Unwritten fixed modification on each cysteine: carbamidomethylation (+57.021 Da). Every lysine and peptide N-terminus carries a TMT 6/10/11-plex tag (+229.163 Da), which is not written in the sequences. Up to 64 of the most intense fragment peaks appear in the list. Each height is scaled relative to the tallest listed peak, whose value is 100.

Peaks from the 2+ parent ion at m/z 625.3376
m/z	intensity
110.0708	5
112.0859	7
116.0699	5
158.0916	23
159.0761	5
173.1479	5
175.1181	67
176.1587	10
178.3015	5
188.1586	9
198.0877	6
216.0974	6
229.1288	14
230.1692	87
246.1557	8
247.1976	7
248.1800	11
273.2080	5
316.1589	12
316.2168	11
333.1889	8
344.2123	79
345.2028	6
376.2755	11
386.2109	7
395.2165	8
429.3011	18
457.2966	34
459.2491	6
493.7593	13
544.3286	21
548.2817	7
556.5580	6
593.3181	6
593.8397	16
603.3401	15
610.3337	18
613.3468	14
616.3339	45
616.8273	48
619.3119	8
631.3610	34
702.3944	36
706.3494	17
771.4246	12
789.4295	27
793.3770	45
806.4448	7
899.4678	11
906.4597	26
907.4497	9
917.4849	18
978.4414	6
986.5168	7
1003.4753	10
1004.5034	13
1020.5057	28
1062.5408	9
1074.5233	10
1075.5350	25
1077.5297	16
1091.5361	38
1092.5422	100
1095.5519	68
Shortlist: {"NLSSASQSAR": "99%"}
Modifications: only the fixed ones
Chemical formula: C47[13C]4H89N16[15N]O19
Mass error: -1.5 ppm
Explained intensity: 61%
Cleavages seen: 9 of 9
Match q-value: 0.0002
Observed mass: 1248.661 Da
Stretches of unproven order: none
Fragment annotation:
175.1181  y1
246.1557  y2
333.1889  y3
548.2817  y5
619.3119  y6
706.3494  y7
793.3770  y8
906.4597  y9
344.2123  b1
457.2966  b2
544.3286  b3
631.3610  b4
702.3944  b5
789.4295  b6
917.4849  b7
1004.5034  b8
158.0916  y1-NH3
229.1288  y2-NH3
316.1589  y3-NH3
613.3468  b4-H2O
771.4246  b6-H2O
899.4678  b7-H2O
986.5168  b8-H2O
316.2168  a1
429.3011  a2
616.3339  precursor-H2O 2+
616.8273  precursor-NH3 2+
159.0761  SA internal
198.0877  SQ-H2O internal
216.0974  SQ internal
112.0859  R-NH3 immonium
230.1692  intact tag

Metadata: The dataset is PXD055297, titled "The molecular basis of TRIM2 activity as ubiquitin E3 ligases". The study's record names Homo sapiens and Mus musculus. Conditions of this sample: method: TMT isobaric labelling, high pH reversed-phase fractionation, nanoLC-MS/MS DDA; fraction: fraction 7. Digest: trypsin. Frag. method: HCD.